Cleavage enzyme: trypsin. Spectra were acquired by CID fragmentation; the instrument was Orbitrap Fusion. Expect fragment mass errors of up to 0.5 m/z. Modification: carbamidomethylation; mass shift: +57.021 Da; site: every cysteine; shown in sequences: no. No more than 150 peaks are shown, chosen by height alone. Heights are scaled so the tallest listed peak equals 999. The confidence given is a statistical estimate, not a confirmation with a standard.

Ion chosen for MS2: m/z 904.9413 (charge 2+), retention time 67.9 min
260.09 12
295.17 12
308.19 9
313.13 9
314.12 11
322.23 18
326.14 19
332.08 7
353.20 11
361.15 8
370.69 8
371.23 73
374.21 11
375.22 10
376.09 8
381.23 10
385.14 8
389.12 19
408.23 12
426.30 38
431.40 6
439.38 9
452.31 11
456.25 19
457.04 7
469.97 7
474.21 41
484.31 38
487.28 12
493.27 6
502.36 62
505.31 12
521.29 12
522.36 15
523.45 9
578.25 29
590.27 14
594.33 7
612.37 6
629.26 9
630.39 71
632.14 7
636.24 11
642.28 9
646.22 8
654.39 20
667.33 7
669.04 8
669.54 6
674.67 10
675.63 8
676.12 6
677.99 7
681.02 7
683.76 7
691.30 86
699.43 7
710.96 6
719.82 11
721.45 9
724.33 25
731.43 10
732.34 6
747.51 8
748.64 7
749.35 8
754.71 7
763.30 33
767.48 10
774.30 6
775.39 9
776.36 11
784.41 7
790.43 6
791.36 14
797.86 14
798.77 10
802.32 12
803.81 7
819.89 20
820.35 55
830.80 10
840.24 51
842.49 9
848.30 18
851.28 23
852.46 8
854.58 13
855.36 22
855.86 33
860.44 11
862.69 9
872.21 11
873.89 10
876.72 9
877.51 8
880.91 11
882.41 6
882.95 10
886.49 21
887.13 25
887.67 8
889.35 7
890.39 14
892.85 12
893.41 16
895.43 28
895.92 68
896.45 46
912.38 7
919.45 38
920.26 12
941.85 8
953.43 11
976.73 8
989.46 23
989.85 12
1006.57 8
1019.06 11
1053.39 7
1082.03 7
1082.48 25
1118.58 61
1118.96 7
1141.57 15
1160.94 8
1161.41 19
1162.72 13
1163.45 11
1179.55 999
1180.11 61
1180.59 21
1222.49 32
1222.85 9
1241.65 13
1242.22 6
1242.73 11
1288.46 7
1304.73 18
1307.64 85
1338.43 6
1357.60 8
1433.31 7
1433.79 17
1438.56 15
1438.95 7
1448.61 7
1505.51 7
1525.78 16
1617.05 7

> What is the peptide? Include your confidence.
IGLSMKPYVEGEENSR
Probability: 0.99

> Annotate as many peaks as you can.
371.23 b_4 | 474.21 a_5 | 484.31 b_5-H2O | 502.36 b_5 | 630.39 b_6 | 654.39 y_11^2 | 691.30 y_6 | 763.30 y_13^2 | 819.89 y_14^2 | 820.35 y_7 | 895.92 p-H2O^2 | 919.45 y_8 | 920.26 y_8 13C | 989.46 b_9 | 1082.48 y_9 | 1118.58 b_10 | 1179.55 y_10 | 1307.64 y_11

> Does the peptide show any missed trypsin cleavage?
No.